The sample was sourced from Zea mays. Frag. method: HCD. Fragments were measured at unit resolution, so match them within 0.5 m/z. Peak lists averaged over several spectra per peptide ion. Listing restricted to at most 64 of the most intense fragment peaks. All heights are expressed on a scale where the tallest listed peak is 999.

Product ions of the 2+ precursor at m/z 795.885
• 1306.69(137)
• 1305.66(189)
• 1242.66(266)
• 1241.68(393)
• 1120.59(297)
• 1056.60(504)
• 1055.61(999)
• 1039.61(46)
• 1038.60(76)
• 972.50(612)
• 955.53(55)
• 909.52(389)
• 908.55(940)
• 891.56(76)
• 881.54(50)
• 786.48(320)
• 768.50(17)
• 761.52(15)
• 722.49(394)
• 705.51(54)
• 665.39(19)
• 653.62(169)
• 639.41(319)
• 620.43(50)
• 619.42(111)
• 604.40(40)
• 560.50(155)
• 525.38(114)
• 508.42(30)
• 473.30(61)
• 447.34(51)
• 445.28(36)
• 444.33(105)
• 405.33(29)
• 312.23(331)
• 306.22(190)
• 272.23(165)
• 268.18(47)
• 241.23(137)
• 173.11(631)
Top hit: TALWFWM(+15.99)NNVHR
Estimated confidence: high
Calculated monoisotopic mass: 1589.7562 Da | Source protein: Endochitinase A (CHIA, P29022) | Protein's organism: Zea mays
Labelled peaks:
312.23 y2
525.38 y4
639.41 y5
786.48 y6
972.50 y7
560.50 y8++
1305.66 y9
653.62 y9++
173.11 b2
619.42 b5
508.42 y4-NH3
768.50 y6-H2O
955.53 y7-NH3
268.18 b3-H2O
444.33 a4
1038.60 a8
620.43 b5 isotope
1306.69 y9 isotope